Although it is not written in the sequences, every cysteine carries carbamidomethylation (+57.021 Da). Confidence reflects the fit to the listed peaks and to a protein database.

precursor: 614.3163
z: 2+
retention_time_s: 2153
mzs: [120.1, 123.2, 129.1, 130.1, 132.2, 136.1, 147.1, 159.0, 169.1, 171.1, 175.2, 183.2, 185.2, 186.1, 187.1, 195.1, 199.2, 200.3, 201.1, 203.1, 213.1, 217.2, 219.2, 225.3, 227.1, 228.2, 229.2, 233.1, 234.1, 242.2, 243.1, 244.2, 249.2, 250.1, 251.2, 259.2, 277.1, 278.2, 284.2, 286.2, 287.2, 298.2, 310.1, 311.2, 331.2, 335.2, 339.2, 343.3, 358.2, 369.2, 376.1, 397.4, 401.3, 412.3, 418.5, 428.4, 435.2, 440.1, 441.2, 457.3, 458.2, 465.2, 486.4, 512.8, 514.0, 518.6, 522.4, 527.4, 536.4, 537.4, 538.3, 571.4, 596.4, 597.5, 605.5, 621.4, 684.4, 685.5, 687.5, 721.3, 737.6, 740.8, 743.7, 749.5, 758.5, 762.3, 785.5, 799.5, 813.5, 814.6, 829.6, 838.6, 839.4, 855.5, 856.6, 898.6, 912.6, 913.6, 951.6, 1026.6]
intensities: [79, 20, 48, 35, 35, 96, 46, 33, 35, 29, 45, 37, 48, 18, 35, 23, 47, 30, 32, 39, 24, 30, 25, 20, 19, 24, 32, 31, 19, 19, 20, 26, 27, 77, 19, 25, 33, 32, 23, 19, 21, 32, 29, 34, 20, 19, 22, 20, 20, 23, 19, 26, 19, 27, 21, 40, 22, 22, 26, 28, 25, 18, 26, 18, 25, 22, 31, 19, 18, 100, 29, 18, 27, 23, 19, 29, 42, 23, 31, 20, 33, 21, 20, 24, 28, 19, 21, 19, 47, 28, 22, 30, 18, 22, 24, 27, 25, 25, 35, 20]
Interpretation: ESVVELNFYK
Certainty: 99%
Mods: none
Elemental formula: C57H86N12O18
Theoretical neutral mass: 1226.6183 Da
Backbone bonds with an ion: 8 of 9
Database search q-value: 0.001
Protein: Oligoribonuclease (orn, P57637)
Residues: 166-175
Neutral mass: 1226.618 Da
Order not fixed by the main ion series: E1-S2
Fragment annotation:
mz,ion
136.1,immonium Y
120.1,immonium F
129.1,y(1)-H2O
813.5,y(6)
147.1,y(1)
684.4,y(5)
298.2,b(3)-H2O
217.2,b(2)
310.1,y(2)
814.6,y(6) isotope
457.3,y(3)
912.6,y(7)
685.5,y(5) isotope
605.5,prec-H2O^2
571.4,y(4)

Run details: Species: Buchnera aphidicola str. APS (Acyrthosiphon pisum). Tests a procedure to isolate flagellum basal body complexes from the membrane of the aphid endosymbiont Buchnera aphidicola. Samples were taken at five successive purification steps (lysate, pH 10, first spin, third spin, final pellet) and analysed by proteomics to follow the enrichment of flagellum-related proteins. Sample conditions: strain: APS (symbiont of Acyrthosiphon pisum); material: Buchnera cells isolated from pea aphids; host: Acyrthosiphon pisum line LSR1, 4th instar. The sample was digested using trypsin. The peptides were measured on Orbitrap Fusion. Fragment m/z values are accurate only to about 0.5.